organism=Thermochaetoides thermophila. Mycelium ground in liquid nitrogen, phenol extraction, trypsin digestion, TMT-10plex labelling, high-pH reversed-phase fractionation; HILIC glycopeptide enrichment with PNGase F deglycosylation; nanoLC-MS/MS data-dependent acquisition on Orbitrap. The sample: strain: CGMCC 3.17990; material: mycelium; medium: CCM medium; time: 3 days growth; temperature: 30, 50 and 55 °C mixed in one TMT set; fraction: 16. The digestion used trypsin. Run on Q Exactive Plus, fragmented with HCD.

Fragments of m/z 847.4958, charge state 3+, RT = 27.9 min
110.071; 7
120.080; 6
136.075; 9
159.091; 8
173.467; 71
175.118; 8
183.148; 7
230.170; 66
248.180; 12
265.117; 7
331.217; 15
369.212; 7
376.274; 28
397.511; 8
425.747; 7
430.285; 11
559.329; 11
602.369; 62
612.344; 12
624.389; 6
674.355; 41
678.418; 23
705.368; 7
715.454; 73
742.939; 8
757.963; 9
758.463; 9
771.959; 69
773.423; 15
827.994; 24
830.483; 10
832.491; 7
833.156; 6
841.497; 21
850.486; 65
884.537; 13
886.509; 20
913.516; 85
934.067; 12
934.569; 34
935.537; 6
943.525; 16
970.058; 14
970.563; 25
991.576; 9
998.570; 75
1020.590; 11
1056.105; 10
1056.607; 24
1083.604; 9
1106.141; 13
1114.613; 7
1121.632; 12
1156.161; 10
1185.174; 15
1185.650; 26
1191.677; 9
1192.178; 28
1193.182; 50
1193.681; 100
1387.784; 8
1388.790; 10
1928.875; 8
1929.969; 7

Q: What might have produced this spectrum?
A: [+229.1629]-TVEDVLGLEK[+229.1629]PADLPEK[+229.1629]
Chance of being right: 99%

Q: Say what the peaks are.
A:
whole tag 230.170
b1 331.217
y1 376.274
b2 430.285
b3 559.329
y3 602.369
b4 674.355
y8^2+ 678.418
y4 715.454
y9^2+ 742.939
b10^2+ 771.959
b5 773.423
y11^2+ 827.994
y5 830.483
prec-18^3+ 841.497
y12^2+ 884.537
b6 886.509
b13^2+ 913.516
y13^2+ 934.067
b7 943.525
b14^2+ 970.058
b14^2+ M+1 970.563
y14^2+ 991.576
y7 998.570
y15^2+ 1056.105
b8 1056.607
b9 1185.650